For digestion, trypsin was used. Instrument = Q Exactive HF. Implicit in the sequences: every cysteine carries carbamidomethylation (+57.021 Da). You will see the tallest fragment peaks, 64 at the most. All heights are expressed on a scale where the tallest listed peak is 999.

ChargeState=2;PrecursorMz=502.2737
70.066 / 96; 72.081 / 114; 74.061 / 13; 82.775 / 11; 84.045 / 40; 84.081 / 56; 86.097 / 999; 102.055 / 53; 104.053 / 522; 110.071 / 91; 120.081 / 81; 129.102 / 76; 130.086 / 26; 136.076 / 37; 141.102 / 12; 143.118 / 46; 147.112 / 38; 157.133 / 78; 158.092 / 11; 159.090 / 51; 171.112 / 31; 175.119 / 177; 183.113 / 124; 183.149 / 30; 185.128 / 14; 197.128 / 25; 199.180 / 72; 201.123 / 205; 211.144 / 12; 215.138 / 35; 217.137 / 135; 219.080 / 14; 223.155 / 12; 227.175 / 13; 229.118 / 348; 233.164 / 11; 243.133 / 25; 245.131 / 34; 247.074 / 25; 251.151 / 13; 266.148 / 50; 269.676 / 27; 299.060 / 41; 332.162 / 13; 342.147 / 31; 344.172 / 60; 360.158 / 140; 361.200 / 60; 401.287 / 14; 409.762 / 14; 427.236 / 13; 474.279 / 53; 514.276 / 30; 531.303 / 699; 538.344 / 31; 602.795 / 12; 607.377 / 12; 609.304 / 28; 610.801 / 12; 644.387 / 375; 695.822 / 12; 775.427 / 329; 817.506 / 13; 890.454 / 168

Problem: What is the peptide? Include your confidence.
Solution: LDMLGLWR (near certain)

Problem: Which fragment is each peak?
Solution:
immonium L/I 86.097
immonium M 104.053
internal LG-CO 143.118
y1-NH3 158.092
immonium W 159.090
internal LG 171.112
y1 175.119
a2 201.123
internal ML-CO 217.137
internal DM-CO 219.080
b2 229.118
internal ML 245.131
internal DM 247.074
a3 332.162
b3-H2O 342.147
y2-NH3 344.172
b3 360.158
y2 361.200
y3 474.279
y4-NH3 514.276
y4 531.303
y5 644.387
y6 775.427
y7 890.454

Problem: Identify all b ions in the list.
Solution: b2 and b3.